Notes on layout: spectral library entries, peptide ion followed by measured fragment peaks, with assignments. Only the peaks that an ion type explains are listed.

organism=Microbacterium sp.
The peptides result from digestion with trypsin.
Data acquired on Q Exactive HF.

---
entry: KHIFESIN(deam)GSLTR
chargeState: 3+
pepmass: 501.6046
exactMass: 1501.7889
peak_list:
- mz: 110.072
  intensity: 0.250
  annotation: "imm. H"
- mz: 120.081
  intensity: 0.336
  annotation: "imm. F"
- mz: 145.061
  intensity: 0.037
  annotation: "internal-GS"
- mz: 158.092
  intensity: 0.022
  annotation: "y1-NH3"
- mz: 173.056
  intensity: 0.064
  annotation: "internal-N(deam)G"
- mz: 175.119
  intensity: 0.212
  annotation: "y1"
- mz: 215.140
  intensity: 0.029
  annotation: "internal-LT"
- mz: 223.157
  intensity: 0.025
  annotation: "internal-HI-CO"
- mz: 251.152
  intensity: 0.076
  annotation: "internal-HI"
- mz: 259.139
  intensity: 0.040
  annotation: "y2-NH3"
- mz: 266.162
  intensity: 0.080
  annotation: "b2"
- mz: 276.168
  intensity: 0.115
  annotation: "y2"
- mz: 277.118
  intensity: 0.035
  annotation: "internal-FE"
- mz: 361.234
  intensity: 0.066
  annotation: "b3-H2O"
- mz: 379.246
  intensity: 0.099
  annotation: "b3"
- mz: 389.251
  intensity: 0.114
  annotation: "y3"
- mz: 476.283
  intensity: 0.120
  annotation: "y4"
- mz: 515.296
  intensity: 0.026
  annotation: "y5-H2O"
- mz: 526.315
  intensity: 0.026
  annotation: "b4"
- mz: 533.305
  intensity: 0.375
  annotation: "y5"
- mz: 630.325
  intensity: 0.091
  annotation: "y6-H2O"
- mz: 648.332
  intensity: 1.000
  annotation: "y6"
- mz: 655.358
  intensity: 0.033
  annotation: "b5"
- mz: 724.379
  intensity: 0.145
  annotation: "b6-H2O"
- mz: 742.385
  intensity: 0.256
  annotation: "b6"
- mz: 761.413
  intensity: 0.037
  annotation: "y7"
- mz: 848.447
  intensity: 0.030
  annotation: "y8"
Confidence: almost certain, 99%

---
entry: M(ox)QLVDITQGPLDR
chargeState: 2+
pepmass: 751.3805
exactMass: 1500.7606
peak_list:
- mz: 175.118
  intensity: 0.647
  annotation: "y1"
- mz: 259.074
  intensity: 0.166
  annotation: "b2-NH3"
- mz: 276.102
  intensity: 0.732
  annotation: "b2"
- mz: 325.189
  intensity: 0.151
  annotation: "b3-CH4SO"
- mz: 389.187
  intensity: 0.898
  annotation: "b3"
- mz: 786.418
  intensity: 0.433
  annotation: "y7"
- mz: 899.497
  intensity: 0.485
  annotation: "y8"
- mz: 1014.525
  intensity: 0.749
  annotation: "y9"
- mz: 1113.588
  intensity: 1.000
  annotation: "y10"
- mz: 1226.666
  intensity: 0.576
  annotation: "y11"
- mz: 1337.694
  intensity: 0.129
  annotation: "y12-NH3"
Confidence: highly likely, 90%

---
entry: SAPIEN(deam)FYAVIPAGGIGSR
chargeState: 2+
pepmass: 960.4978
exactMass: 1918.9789
peak_list:
- mz: 136.075
  intensity: 0.015
  annotation: "imm. Y"
- mz: 141.102
  intensity: 0.032
  annotation: "internal-AP-CO"
- mz: 169.097
  intensity: 0.060
  annotation: "internal-AP"
- mz: 175.119
  intensity: 0.039
  annotation: "y1"
- mz: 183.149
  intensity: 0.273
  annotation: "internal-PI-CO"
- mz: 211.144
  intensity: 0.185
  annotation: "internal-PI"
- mz: 226.118
  intensity: 0.016
  annotation: "internal-PAG"
- mz: 238.119
  intensity: 0.035
  annotation: "b3-H2O"
- mz: 256.130
  intensity: 0.096
  annotation: "b3"
- mz: 319.172
  intensity: 0.041
  annotation: "y3"
- mz: 340.187
  intensity: 0.190
  annotation: "internal-PIE"
- mz: 351.203
  intensity: 0.099
  annotation: "b4-H2O"
- mz: 455.213
  intensity: 0.370
  annotation: "internal-PIEN(deam)"
- mz: 480.242
  intensity: 0.018
  annotation: "b5-H2O"
- mz: 546.302
  intensity: 0.036
  annotation: "y6"
- mz: 595.276
  intensity: 0.084
  annotation: "b6-H2O"
- mz: 602.288
  intensity: 0.068
  annotation: "internal-PIEN(deam)F"
- mz: 613.284
  intensity: 0.019
  annotation: "b6"
- mz: 697.360
  intensity: 0.045
  annotation: "y8-NH3"
- mz: 714.390
  intensity: 1.000
  annotation: "y8"
- mz: 742.347
  intensity: 0.067
  annotation: "b7-H2O"
- mz: 760.357
  intensity: 0.017
  annotation: "b7"
- mz: 765.346
  intensity: 0.041
  annotation: "internal-PIEN(deam)FY"
- mz: 827.474
  intensity: 0.460
  annotation: "y9"
- mz: 905.401
  intensity: 0.044
  annotation: "b8-H2O"
- mz: 926.545
  intensity: 0.344
  annotation: "y10"
- mz: 976.435
  intensity: 0.058
  annotation: "b9-H2O"
- mz: 994.446
  intensity: 0.020
  annotation: "b9"
- mz: 997.579
  intensity: 0.472
  annotation: "y11"
- mz: 1075.507
  intensity: 0.016
  annotation: "b10-H2O"
- mz: 1160.644
  intensity: 0.382
  annotation: "y12"
- mz: 1307.712
  intensity: 0.152
  annotation: "y13"
- mz: 1422.740
  intensity: 0.194
  annotation: "y14"
- mz: 1533.784
  intensity: 0.014
  annotation: "y15-H2O"
- mz: 1551.781
  intensity: 0.180
  annotation: "y15"
- mz: 1664.868
  intensity: 0.019
  annotation: "y16"
Confidence: almost certain, 99%

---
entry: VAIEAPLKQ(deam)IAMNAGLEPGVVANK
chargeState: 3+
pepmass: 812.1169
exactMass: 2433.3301
peak_list:
- mz: 171.113
  intensity: 0.396
  annotation: "b2"
- mz: 185.128
  intensity: 0.091
  annotation: "internal-AI"
- mz: 186.088
  intensity: 0.130
  annotation: "internal-NA"
- mz: 201.086
  intensity: 0.036
  annotation: "internal-EA"
- mz: 242.149
  intensity: 0.044
  annotation: "internal-AGL"
- mz: 243.108
  intensity: 0.076
  annotation: "internal-NAG"
- mz: 243.134
  intensity: 0.168
  annotation: "internal-IE"
- mz: 244.131
  intensity: 0.053
  annotation: "y2-NH3"
- mz: 246.090
  intensity: 0.095
  annotation: "internal-MN"
- mz: 254.149
  intensity: 0.202
  annotation: "internal-PGV"
- mz: 261.155
  intensity: 0.177
  annotation: "y2"
- mz: 284.197
  intensity: 0.160
  annotation: "b3"
- mz: 300.154
  intensity: 0.123
  annotation: "internal-GLE"
- mz: 314.171
  intensity: 0.205
  annotation: "internal-AIE"
- mz: 317.128
  intensity: 0.088
  annotation: "internal-AMN"
- mz: 332.192
  intensity: 0.300
  annotation: "y3"
- mz: 339.240
  intensity: 0.096
  annotation: "internal-PLK"
- mz: 353.217
  intensity: 0.099
  annotation: "internal-PGVV"
- mz: 371.191
  intensity: 0.156
  annotation: "internal-AGLE"
- mz: 385.207
  intensity: 0.089
  annotation: "internal-AIEA"
- mz: 413.240
  intensity: 0.113
  annotation: "b4"
- mz: 424.256
  intensity: 0.087
  annotation: "internal-PGVVA"
- mz: 431.261
  intensity: 0.290
  annotation: "y4"
- mz: 484.276
  intensity: 0.109
  annotation: "b5"
- mz: 538.296
  intensity: 0.049
  annotation: "internal-PGVVAN"
- mz: 652.402
  intensity: 0.178
  annotation: "internal-PLKQ(deam)IA"
- mz: 684.404
  intensity: 1.000
  annotation: "y7"
- mz: 795.441
  intensity: 0.154
  annotation: "y8-H2O"
- mz: 926.527
  intensity: 0.102
  annotation: "y9"
- mz: 951.544
  intensity: 0.105
  annotation: "b9"
- mz: 983.550
  intensity: 0.333
  annotation: "y10"
- mz: 1054.587
  intensity: 0.120
  annotation: "y11"
- mz: 1064.631
  intensity: 0.091
  annotation: "b10"
- mz: 1135.679
  intensity: 0.124
  annotation: "b11"
- mz: 1168.630
  intensity: 0.083
  annotation: "y12"
- mz: 1266.712
  intensity: 0.049
  annotation: "b12"
Confidence: highly likely, 90%

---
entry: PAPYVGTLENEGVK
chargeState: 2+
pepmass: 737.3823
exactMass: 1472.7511
peak_list:
- mz: 129.102
  intensity: 0.148
  annotation: "y1-H2O"
- mz: 130.087
  intensity: 0.067
  annotation: "y1-NH3"
- mz: 136.076
  intensity: 0.253
  annotation: "imm. Y"
- mz: 141.102
  intensity: 0.434
  annotation: "a2"
- mz: 147.112
  intensity: 0.113
  annotation: "y1"
- mz: 169.097
  intensity: 0.411
  annotation: "b2"
- mz: 233.128
  intensity: 0.911
  annotation: "internal-PY-CO"
- mz: 235.144
  intensity: 0.094
  annotation: "internal-YV-CO"
- mz: 258.143
  intensity: 0.020
  annotation: "internal-VGT"
- mz: 261.123
  intensity: 1.000
  annotation: "internal-PY"
- mz: 263.138
  intensity: 0.035
  annotation: "internal-YV"
- mz: 266.149
  intensity: 0.071
  annotation: "b3"
- mz: 303.202
  intensity: 0.117
  annotation: "y3"
- mz: 332.159
  intensity: 0.027
  annotation: "internal-APY"
- mz: 360.191
  intensity: 0.278
  annotation: "internal-PYV"
- mz: 401.217
  intensity: 0.033
  annotation: "a4"
- mz: 417.212
  intensity: 0.025
  annotation: "internal-PYVG"
- mz: 429.212
  intensity: 0.099
  annotation: "b4"
- mz: 432.246
  intensity: 0.029
  annotation: "y4"
- mz: 528.281
  intensity: 0.063
  annotation: "b5"
- mz: 546.290
  intensity: 0.129
  annotation: "y5"
- mz: 653.339
  intensity: 0.030
  annotation: "y12++"
- mz: 675.332
  intensity: 0.138
  annotation: "y6"
- mz: 788.417
  intensity: 0.134
  annotation: "y7"
- mz: 889.462
  intensity: 0.117
  annotation: "y8"
- mz: 928.471
  intensity: 0.058
  annotation: "b9"
- mz: 946.484
  intensity: 0.890
  annotation: "y9"
- mz: 1027.553
  intensity: 0.058
  annotation: "y10-H2O"
- mz: 1045.549
  intensity: 0.661
  annotation: "y10"
- mz: 1190.593
  intensity: 0.021
  annotation: "y11-H2O"
- mz: 1208.615
  intensity: 0.267
  annotation: "y11"
- mz: 1305.661
  intensity: 0.284
  annotation: "y12"
Confidence: almost certain, 99%

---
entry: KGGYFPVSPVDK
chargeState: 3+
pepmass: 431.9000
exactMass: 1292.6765
peak_list:
- mz: 120.081
  intensity: 1.000
  annotation: "imm. F"
- mz: 129.103
  intensity: 0.321
  annotation: "y1-H2O"
- mz: 130.087
  intensity: 0.083
  annotation: "y1-NH3"
- mz: 136.076
  intensity: 0.473
  annotation: "imm. Y"
- mz: 147.113
  intensity: 0.113
  annotation: "y1"
- mz: 157.098
  intensity: 0.069
  annotation: "internal-SP-CO"
- mz: 169.135
  intensity: 0.305
  annotation: "internal-PV-CO"
- mz: 185.092
  intensity: 0.105
  annotation: "internal-SP"
- mz: 197.129
  intensity: 0.093
  annotation: "internal-PV"
- mz: 262.142
  intensity: 0.352
  annotation: "y2"
- mz: 284.162
  intensity: 0.068
  annotation: "internal-PVS"
- mz: 312.159
  intensity: 0.090
  annotation: "internal-PVD"
- mz: 406.210
  intensity: 0.211
  annotation: "b4"
- mz: 458.261
  intensity: 0.291
  annotation: "y4"
- mz: 525.288
  intensity: 0.200
  annotation: "a5"
- mz: 545.298
  intensity: 0.298
  annotation: "y5"
- mz: 553.280
  intensity: 0.824
  annotation: "b5"
- mz: 644.364
  intensity: 0.072
  annotation: "y6"
Confidence: almost certain, 99%